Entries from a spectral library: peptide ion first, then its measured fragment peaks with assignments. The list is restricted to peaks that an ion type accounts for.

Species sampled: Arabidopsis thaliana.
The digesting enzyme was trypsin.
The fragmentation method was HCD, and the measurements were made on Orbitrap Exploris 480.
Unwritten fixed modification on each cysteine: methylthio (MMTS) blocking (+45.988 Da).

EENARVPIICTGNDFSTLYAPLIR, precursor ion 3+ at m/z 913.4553
120.081 18 imm F
175.119 17 y1
235.109 11 internal-FS
251.053 14 internal-CT
455.247 10 b8(2+)
481.315 21 y4-NH3
498.341 67 y4
569.378 55 y5
600.278 28 b5
671.348 24 a6
699.345 36 b6
732.443 100 y6
845.528 41 y7
891.476 16 b8-H2O
909.482 43 b8
946.577 39 y8
994.572 13 a9
995.573 14 a9 iso1
1022.566 63 b9
1033.605 59 y9
1034.613 60 y9 iso1
1171.559 16 b10
1180.677 29 y10
1295.705 15 y11
Confidence: 99%

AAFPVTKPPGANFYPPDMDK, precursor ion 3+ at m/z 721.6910
120.081 100 imm F
129.103 16 y1-H2O
136.076 19 imm Y
143.082 6 b2
147.114 4 y1
169.134 13 internal-PV-CO
197.129 9 internal-PV
212.141 5 internal-TK-H2O
230.151 13 internal-TK
245.129 7 internal-FP
262.141 5 y2
290.151 5 b3
298.178 5 internal-PVT
351.662 5 y6(2+)
393.185 4 y3
426.274 6 internal-PVTK
556.212 6 internal-PPDMD
605.262 5 y5
625.310 3 y17(3+)
684.301 7 y6-H2O
702.314 68 y6
724.831 21 y13(2+)
839.404 5 y15(2+)
865.379 8 y7
937.467 4 y17(2+)
937.970 7 y17(2+) iso1
1351.606 4 y12
1448.654 18 y13
Confidence: 99%

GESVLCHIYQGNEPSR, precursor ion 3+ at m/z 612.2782
136.076 33 imm Y
159.077 92 a2
159.114 23 internal-SV-CO
187.072 70 b2
187.109 30 internal-SV
256.094 20 b3-H2O
274.105 21 b3
287.063 18 internal-CH
359.204 41 y3
400.150 31 internal-LCH
488.249 11 y4
513.231 12 internal-LCHI
600.794 34 y10(2+)
659.312 52 y6
675.291 10 y11(2+)
731.837 20 y12(2+)
787.371 31 y7
816.370 10 y14-NH3(2+)
824.886 17 y14(2+)
825.390 24 y14(2+) iso1
950.436 100 y8
1063.517 45 y9
1200.579 25 y10
1349.584 19 y11
Confidence: 99%

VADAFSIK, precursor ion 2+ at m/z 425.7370
120.081 21 imm F
129.103 18 y1-H2O
130.087 9 y1-NH3
143.118 82 a2
147.113 30 y1
159.077 5 internal-AD-CO
171.113 38 b2
173.129 15 internal-SI-CO
187.072 12 internal-AD
201.124 3 internal-SI
217.098 3 internal-FS-H2O
219.114 2 internal-AF
235.109 6 internal-FS
258.110 10 internal-ADA
260.198 16 y2
286.142 8 b3
288.136 5 internal-AFS-H2O
306.146 6 internal-AFS
334.141 12 internal-DAF
347.230 27 y3
421.173 16 internal-DAFS
476.289 3 y4-H2O
494.298 16 y4
565.336 30 y5
662.355 5 y6-H2O
680.364 75 y6
733.393 5 y7-H2O
734.378 3 y7-NH3
751.401 100 y7
Confidence: 99%